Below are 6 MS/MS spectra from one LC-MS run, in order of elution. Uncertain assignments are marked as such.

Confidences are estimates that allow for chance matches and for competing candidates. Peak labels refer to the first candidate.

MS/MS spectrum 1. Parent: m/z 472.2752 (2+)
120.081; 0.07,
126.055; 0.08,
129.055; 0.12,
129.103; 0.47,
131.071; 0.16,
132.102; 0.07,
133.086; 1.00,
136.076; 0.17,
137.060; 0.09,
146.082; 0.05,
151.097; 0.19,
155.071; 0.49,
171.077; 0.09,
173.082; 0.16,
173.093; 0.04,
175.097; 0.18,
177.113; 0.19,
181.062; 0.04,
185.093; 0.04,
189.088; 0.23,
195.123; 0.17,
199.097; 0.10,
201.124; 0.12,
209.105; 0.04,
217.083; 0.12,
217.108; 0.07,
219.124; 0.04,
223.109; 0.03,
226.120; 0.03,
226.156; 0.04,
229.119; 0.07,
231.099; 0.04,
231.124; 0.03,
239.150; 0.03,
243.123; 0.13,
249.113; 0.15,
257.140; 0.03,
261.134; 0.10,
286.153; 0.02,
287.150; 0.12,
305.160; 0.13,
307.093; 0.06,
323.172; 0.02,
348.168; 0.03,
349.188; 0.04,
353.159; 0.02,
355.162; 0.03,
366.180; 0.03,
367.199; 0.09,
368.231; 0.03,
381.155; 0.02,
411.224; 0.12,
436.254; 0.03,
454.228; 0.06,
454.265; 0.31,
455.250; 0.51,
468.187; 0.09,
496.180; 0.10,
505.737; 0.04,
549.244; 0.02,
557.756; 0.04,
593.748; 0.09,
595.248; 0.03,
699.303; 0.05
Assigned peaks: none made
Hits: none found

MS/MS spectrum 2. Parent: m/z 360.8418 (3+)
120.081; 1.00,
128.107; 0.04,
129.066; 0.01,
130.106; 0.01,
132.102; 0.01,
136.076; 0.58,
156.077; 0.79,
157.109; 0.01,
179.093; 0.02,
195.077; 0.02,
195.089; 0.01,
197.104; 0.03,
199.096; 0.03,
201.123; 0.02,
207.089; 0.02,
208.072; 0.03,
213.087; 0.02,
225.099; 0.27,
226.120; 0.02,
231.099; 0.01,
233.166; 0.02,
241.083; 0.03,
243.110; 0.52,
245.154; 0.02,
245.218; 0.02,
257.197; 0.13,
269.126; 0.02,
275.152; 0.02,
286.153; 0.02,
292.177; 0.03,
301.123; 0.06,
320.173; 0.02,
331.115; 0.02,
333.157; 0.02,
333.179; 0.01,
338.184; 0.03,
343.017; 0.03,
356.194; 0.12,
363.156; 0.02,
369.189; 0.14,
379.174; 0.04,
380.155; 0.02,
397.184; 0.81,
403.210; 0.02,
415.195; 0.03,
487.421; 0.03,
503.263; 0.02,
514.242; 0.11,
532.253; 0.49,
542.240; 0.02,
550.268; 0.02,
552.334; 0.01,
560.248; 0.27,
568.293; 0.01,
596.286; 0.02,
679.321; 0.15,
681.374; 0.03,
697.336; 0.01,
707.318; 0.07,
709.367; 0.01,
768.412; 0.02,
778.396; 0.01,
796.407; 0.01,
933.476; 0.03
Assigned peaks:
mz,ion
120.081,imm(F)
136.076,imm(Y)
156.077,y1
199.096,b3-H2O++
201.123,int(IS)
225.099,y2-H2O
231.099,a2
241.083,b2-H2O
243.110,y2
286.153,int(ER)
292.177,int(RY-CO)
320.173,int(RY)
338.184,y3-H2O
356.194,y3
397.184,b3-H2O
415.195,b3
503.263,y4
560.248,b4-H2O
596.286,int(ERYF)
707.318,b5-H2O
Hits:
  EERYFISH, probability 0.95

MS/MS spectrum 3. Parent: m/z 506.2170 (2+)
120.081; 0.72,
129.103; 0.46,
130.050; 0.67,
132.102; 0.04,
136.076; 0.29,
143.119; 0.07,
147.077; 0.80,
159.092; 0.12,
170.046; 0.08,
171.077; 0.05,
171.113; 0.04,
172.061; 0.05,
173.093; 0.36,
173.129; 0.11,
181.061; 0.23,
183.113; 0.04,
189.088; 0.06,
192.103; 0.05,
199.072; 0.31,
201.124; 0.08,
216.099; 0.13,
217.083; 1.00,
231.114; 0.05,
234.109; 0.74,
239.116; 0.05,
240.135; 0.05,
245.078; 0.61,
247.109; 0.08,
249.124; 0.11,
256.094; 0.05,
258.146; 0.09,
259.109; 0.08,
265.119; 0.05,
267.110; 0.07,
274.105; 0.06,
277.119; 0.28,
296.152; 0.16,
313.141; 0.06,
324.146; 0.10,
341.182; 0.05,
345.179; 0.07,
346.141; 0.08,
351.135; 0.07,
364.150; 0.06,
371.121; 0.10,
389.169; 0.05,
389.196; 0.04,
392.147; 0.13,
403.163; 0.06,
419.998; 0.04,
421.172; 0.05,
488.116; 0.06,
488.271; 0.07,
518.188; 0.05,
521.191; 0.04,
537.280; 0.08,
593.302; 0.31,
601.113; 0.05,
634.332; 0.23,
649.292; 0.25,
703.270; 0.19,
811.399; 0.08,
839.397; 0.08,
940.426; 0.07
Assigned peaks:
mz,ion
120.081,imm(F)
130.050,y1-NH3
143.119,int(GI-CO)
147.077,y1
171.113,int(GI)
173.129,int(IS-CO)
183.113,int(IS-H2O)
201.124,int(IS)
216.099,y2-H2O
217.083,a2
234.109,y2
240.135,int(SGI-H2O)
245.078,b2
249.124,int(EF-CO)
256.094,int(ESG-H2O)
258.146,int(SGI)
259.109,int(EF-H2O)
274.105,int(ESG)
277.119,int(EF)
345.179,int(SGIS)
364.150,a3
392.147,b3
421.172,int(FESG)
521.191,b4
Hits:
  DEFESGISQ, probability 0.85

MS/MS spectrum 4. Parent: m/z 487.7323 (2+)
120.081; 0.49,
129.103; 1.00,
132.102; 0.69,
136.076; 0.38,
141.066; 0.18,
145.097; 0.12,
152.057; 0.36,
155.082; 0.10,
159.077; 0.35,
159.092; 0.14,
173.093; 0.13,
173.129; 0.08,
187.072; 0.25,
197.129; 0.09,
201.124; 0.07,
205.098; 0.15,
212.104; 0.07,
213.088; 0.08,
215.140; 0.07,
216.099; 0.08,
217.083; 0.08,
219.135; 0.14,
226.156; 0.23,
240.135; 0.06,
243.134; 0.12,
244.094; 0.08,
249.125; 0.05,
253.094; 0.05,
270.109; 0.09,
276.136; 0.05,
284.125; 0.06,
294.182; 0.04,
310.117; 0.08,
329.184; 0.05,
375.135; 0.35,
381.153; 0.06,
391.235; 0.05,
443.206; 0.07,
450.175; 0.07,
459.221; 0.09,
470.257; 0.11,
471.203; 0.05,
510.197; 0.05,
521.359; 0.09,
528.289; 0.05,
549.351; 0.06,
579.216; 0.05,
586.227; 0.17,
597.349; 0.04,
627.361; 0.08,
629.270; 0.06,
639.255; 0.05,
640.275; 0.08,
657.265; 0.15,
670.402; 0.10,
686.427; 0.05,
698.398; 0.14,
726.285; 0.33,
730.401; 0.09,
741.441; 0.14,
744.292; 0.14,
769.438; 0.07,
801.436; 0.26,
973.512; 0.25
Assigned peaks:
mz,ion
120.081,imm(F)
132.102,y1
249.125,a2
310.117,int(GHD)
381.153,int(GHDA)
443.206,a4
471.203,b4
586.227,b5
629.270,a6
639.255,b6-H2O
657.265,b6
726.285,b7-H2O
744.292,b7
Hits:
  FEGHDASVL, probability 0.90

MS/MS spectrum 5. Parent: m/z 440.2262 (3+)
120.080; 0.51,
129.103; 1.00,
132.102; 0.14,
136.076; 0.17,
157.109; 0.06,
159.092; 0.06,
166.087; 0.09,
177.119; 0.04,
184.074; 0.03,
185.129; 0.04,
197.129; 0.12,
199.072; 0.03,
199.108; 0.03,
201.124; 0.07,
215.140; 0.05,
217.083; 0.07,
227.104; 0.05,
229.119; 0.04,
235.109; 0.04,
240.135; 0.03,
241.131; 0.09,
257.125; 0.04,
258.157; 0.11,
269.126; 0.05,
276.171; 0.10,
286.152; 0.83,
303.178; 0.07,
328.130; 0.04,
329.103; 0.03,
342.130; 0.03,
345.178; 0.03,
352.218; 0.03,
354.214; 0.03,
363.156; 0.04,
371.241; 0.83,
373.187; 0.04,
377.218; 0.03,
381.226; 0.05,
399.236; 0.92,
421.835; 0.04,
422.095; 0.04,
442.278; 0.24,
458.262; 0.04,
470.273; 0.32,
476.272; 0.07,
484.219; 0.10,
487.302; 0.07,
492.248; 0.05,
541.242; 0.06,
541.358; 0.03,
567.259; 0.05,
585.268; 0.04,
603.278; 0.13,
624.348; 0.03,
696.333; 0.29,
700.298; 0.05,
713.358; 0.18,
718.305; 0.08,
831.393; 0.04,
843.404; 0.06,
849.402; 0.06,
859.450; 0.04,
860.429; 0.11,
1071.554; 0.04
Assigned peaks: none made
Hits: no peptide assigned

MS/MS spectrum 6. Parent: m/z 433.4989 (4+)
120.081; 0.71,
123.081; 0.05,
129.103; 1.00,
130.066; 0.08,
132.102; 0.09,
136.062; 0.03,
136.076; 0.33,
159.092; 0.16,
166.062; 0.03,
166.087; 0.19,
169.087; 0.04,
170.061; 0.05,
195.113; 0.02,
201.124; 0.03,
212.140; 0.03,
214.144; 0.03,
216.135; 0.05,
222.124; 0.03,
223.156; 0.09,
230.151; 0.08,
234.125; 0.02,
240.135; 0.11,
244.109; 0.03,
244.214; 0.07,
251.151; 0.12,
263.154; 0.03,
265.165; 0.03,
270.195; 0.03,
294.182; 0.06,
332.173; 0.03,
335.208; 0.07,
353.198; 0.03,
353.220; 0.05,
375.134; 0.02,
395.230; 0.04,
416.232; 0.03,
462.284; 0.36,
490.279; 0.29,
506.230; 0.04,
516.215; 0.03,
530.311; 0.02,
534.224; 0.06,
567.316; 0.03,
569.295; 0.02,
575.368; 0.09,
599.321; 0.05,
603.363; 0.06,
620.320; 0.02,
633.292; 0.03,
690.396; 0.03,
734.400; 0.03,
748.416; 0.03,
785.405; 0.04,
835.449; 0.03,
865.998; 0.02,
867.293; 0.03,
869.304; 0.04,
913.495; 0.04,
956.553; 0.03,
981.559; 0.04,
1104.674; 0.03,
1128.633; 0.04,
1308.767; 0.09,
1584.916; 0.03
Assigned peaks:
mz,ion
120.081,imm(F)
159.092,imm(W)
166.087,y1
212.140,a2
222.124,b2-H2O
240.135,b2
294.182,y2
335.208,b3-H2O
353.220,b3
395.230,y3
462.284,a4
490.279,b4
530.311,int(SKKW)
575.368,a5
599.321,y5
603.363,b5
690.396,b6
785.405,y6
865.998,parent++
913.495,y7
1128.633,y9
Hits:
  [Gln->pyro-Glu]-QKIHISKKWGFTKF, probability 0.99

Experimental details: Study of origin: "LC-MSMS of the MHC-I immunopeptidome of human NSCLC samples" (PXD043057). The material is from Homo sapiens. Sample conditions: material: lung tumor tissue; clinical group: non-small cell lung carcinoma; extract: MHC class I immunoprecipitation (W6/32), eluted peptides. Data were acquired on peptides that had not been treated with a protease. Instrument | orbitrap.